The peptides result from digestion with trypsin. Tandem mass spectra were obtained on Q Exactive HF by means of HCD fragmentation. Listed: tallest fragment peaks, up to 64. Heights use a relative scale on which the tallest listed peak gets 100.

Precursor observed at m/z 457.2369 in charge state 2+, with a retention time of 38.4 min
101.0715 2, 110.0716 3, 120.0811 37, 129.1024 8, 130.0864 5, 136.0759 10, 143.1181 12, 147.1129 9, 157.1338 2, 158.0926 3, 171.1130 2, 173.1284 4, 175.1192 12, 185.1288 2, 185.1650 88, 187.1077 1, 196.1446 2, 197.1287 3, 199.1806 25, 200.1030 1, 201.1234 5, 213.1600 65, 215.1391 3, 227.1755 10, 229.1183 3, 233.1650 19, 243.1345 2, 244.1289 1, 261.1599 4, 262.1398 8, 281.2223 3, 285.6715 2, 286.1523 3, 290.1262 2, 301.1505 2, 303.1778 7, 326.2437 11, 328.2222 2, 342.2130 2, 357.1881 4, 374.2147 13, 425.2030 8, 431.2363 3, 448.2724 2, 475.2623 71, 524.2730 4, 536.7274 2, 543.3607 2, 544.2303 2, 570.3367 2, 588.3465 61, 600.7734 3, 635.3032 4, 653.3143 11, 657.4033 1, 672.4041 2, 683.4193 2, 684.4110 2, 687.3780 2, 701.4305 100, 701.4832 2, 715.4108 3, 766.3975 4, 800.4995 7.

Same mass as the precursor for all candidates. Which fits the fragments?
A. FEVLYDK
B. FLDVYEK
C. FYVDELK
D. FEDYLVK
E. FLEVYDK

E
Matching the b and y ions to the spectrum gives 4 for A, 5 for B, 2 for C, 2 for D and 7 for E.

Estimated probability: 99%
Fragment assignments:
y1 147.11
y2 262.14
y3 425.20
y4 524.27
y5 653.31
y6 766.40
b2 261.16
y1-H2O 129.10
y1-NH3 130.09
y2-H2O 244.13
y5-H2O 635.30
a2 233.17
immonium F 120.08
immonium Y 136.08
Probably co-isolated: LVIITAGAR (2+, m/z 457.30): y1 175.12, b2 213.16, y3 303.18, b3 326.24, y4 374.21, y5 475.26, y6 588.35, y7 701.43, y8 800.50